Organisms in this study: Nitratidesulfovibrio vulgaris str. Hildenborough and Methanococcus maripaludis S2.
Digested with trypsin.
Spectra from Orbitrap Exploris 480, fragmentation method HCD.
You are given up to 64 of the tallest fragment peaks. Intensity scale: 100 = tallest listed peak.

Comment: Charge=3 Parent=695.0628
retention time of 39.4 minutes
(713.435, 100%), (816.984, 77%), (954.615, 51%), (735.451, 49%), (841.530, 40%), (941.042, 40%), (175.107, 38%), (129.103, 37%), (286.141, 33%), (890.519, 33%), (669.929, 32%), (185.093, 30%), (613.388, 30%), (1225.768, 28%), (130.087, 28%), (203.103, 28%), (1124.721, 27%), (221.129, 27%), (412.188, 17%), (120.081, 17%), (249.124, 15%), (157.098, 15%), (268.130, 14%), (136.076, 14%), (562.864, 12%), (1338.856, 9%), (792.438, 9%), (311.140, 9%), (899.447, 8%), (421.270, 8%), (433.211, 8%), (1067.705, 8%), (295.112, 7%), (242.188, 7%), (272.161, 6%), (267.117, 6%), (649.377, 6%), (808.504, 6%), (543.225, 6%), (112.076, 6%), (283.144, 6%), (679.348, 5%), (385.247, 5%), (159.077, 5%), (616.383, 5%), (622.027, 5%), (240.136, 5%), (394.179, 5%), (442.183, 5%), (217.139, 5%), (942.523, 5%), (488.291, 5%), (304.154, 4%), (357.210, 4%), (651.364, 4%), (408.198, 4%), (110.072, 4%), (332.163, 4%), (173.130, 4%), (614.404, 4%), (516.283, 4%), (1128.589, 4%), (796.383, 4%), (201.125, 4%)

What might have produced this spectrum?
TTTFYMLTGIIKPTAGIVR, 99%

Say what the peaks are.
616.383 y_6, 713.435 y_7, 841.530 y_8, 421.270 y_8++, 954.615 y_9, 1067.705 y_10, 1124.721 y_11, 562.864 y_11++, 1225.768 y_12, 613.388 y_12++, 1338.856 y_13, 669.929 y_13++, 735.451 y_14++, 816.984 y_15++, 890.519 y_16++, 941.042 y_17++, 203.103 b_2, 304.154 b_3, 185.093 b_2-H2O, 286.141 b_3-H2O, 433.211 b_4-H2O, 175.107 a_2, 159.077 TG internal, 221.129 TF-CO internal, 242.188 IK internal, 249.124 TF internal, 267.117 YM-CO internal, 272.161 LTG internal, 283.144 FY-CO internal, 295.112 YM internal, 311.140 FY internal, 385.247 LTGI internal, 394.179 TFY-H2O internal, 408.198 YML internal, 412.188 TFY internal, 442.183 FYM internal, 120.081 F immonium, 136.076 Y immonium